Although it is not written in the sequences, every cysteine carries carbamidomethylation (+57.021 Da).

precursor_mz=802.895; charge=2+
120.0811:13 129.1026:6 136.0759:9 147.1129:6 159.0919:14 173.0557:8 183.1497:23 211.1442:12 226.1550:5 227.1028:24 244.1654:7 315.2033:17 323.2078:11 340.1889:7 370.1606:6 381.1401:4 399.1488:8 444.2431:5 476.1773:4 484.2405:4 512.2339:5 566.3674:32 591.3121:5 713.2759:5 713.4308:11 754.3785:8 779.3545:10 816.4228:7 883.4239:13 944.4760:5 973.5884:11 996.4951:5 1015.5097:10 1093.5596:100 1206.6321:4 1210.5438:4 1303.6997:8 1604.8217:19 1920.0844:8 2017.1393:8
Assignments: 147.1129 -> y1 +K, 315.2033 -> y3 +PA, 444.2431 -> y4 +E, 591.3121 -> y5 +F, 754.3785 -> y6 +Y, 883.4239 -> y7 +E, 996.4951 -> y8 +L, 1093.5596 -> y9 +P, 1206.6321 -> y10 +L, 1303.6997 -> y11 +P, 173.0557 -> b2 +GD, 399.1488 -> b4 +EP, 512.2339 -> b5 +L, 129.1026 -> y1-H2O, 381.1401 -> b4-H2O, 484.2405 -> a5, 183.1497 -> int(PL-CO), 211.1442 -> int(PL), 227.1028 -> int(EP), 340.1889 -> int(EPL), 120.0811 -> immonium F, 136.0759 -> immonium Y
Top hit: GDEPLPLEYFEPAK
Conf.: fairly high, 95%
PTMs: none
Elemental formula: C75H109N15O24
Calculated mass: 1603.7770 Da
Explained intensity: 63%
Observed mass: 1603.775 Da
Order not fixed by the main ion series: G1-D2, P12-A13

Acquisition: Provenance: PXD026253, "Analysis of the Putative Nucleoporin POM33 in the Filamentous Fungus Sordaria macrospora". The biological material was derived from Sordaria macrospora. Conditions of this sample: material: mycelium; medium: biomalt maize medium (BMM), liquid; time: 3 days growth; extract: anti-TagRFP-T pulldown, in-gel tryptic digest. Protease: trypsin. Acquisition was done on Q Exactive HF. Fragments with a clear isotope pattern were recalculated as singly charged ions.